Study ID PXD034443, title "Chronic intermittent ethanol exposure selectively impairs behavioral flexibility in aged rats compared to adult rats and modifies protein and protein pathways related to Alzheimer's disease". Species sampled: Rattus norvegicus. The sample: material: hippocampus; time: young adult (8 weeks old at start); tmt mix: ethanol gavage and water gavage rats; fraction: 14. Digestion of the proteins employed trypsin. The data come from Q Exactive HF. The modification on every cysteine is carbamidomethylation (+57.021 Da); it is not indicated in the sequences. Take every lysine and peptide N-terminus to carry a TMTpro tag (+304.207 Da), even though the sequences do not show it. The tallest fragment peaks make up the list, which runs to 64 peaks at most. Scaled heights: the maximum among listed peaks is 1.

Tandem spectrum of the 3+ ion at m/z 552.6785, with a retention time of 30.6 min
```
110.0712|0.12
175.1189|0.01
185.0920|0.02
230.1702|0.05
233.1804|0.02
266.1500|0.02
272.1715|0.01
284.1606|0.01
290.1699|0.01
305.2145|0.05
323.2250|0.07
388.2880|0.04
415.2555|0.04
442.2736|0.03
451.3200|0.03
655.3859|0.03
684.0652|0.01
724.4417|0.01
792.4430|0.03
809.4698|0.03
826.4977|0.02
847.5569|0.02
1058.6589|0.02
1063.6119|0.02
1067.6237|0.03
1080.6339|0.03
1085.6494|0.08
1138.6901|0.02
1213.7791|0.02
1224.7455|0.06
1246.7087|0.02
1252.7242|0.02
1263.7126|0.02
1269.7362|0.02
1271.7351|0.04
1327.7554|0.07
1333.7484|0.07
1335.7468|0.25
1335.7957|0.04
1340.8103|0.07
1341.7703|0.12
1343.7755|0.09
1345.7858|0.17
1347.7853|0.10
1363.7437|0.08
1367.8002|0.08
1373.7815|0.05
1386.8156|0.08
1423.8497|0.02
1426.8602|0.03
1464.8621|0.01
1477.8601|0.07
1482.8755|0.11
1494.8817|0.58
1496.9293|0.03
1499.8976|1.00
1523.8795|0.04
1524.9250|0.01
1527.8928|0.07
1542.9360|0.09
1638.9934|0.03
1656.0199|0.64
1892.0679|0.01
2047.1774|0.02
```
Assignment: GRPGHKPSVL
Estimated probability: 0.65
Observed mass: 1655.014 Da
Matched peaks: 110.0712 [H immonium], 305.2145 [whole tag], 415.2555 [y4], 655.3859 [b4-NH3], 792.4430 [b5-NH3], 809.4698 [b5], 847.5569 [y5], 1138.6901 [y8], 1224.7455 [b6-NH3], 1496.9293 [a9], 1524.9250 [b9], 1656.0199 [parent]